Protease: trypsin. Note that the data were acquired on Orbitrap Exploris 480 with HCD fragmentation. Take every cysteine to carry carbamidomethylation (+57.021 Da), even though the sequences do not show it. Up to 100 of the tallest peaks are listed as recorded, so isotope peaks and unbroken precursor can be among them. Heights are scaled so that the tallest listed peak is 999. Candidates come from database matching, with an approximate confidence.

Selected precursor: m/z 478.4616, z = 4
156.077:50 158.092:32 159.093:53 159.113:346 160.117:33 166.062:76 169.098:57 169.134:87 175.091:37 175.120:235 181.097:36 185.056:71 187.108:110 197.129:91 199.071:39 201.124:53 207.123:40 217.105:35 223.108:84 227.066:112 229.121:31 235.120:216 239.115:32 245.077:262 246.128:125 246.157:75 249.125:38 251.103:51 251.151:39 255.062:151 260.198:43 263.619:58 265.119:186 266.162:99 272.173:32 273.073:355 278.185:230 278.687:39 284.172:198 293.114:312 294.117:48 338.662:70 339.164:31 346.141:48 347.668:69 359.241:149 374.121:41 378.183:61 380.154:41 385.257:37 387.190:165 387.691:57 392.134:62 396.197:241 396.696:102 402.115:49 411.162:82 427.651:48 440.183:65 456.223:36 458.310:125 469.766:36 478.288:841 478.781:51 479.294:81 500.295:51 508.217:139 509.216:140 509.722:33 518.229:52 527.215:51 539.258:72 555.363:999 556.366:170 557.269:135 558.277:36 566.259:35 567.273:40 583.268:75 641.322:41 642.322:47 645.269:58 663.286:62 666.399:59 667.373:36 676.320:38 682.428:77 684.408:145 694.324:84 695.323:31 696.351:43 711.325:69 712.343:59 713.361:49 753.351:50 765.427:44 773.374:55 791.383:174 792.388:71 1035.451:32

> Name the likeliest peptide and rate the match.
YEFSYSVEDPHTGDHK 99%

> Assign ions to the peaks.
284.172: y_2, 456.223: y_4, 557.269: y_5, 694.324: y_6, 347.668: y_6²⁺, 791.383: y_7, 396.197: y_7²⁺, 1035.451: y_9, 518.229: y_9²⁺, 293.114: b_2, 440.183: b_3, 527.215: b_4, 266.162: y_2-H2O, 539.258: y_5-H2O, 676.320: y_6-H2O, 338.662: y_6-H2O²⁺, 773.374: y_7-H2O, 387.190: y_7-H2O²⁺, 265.119: a_2, 411.162: int HTGD, 508.217: int PHTGD, 294.117: b_2 isotope, 339.164: y_6-H2O²⁺ isotope, 387.691: y_7-H2O²⁺ isotope, 396.696: y_7²⁺ isotope, 558.277: y_5 isotope, 695.323: y_6 isotope, 792.388: y_7 isotope

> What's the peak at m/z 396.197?
Assignment for m/z 396.197: y_7²⁺, i.e. the last 7 residues (PHTGDHK), charge 2+.

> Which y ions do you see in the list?
y2, y4, y5, y6, y7 and y9.